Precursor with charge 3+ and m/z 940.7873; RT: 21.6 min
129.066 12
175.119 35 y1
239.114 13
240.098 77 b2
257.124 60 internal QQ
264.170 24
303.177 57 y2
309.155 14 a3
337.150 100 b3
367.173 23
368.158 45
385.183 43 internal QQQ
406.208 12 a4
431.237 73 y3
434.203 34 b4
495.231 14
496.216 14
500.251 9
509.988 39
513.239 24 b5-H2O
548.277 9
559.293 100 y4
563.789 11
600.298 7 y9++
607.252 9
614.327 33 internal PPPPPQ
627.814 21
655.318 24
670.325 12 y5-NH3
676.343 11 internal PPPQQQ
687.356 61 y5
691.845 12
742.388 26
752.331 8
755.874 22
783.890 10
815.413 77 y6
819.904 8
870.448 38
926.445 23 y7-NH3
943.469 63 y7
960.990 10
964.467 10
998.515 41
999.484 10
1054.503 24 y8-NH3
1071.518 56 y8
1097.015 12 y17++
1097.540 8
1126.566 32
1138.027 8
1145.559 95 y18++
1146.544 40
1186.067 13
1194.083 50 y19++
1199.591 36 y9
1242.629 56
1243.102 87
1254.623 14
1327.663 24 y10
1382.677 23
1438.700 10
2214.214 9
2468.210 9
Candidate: [Gln->pyro-Glu]-QQPPPPPQQQQQQQQQQQQQQQR 99%
Error: -1.7 ppm
Cleavages seen: 15 of 22
Neutral mass: 2819.340 Da

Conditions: Sample: Homo sapiens. Fragmentation mode: HCD.